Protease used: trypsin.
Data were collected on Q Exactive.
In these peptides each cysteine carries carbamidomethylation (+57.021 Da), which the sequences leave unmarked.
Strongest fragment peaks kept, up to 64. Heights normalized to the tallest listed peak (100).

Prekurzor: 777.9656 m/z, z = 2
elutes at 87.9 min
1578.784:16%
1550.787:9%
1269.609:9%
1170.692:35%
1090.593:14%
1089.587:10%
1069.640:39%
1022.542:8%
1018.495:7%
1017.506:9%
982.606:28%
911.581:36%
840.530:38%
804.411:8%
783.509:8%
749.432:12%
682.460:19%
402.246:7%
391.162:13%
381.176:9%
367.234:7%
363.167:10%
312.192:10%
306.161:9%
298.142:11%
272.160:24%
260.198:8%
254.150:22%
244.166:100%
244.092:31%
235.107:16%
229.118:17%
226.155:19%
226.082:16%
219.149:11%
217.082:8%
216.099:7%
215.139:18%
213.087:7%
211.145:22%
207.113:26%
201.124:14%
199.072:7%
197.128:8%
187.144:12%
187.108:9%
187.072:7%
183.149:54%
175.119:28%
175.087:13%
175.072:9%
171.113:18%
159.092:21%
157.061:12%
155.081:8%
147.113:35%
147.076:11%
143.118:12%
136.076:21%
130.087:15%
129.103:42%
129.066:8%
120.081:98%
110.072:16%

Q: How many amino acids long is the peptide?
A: Residues: 16.

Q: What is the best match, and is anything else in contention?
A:
- AVTLTSAAGTPLAILR [confident, 99%]

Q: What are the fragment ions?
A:
143.118 a2
171.113 b2
175.119 y1
244.166 a3
254.150 b3-H2O
272.160 b3
312.192 internal TPL
367.234 b4-H2O
682.460 y6
783.509 y7
840.530 y8
982.606 y10
1069.640 y11
1170.692 y12

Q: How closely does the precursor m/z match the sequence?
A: The m/z calculates to 777.9643, so the error is +1.6 ppm.

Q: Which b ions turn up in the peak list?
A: b2 and b3.

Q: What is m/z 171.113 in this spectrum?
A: That's b2 at m/z 171.113, in other words the first 2 residues (AV), charge 1+.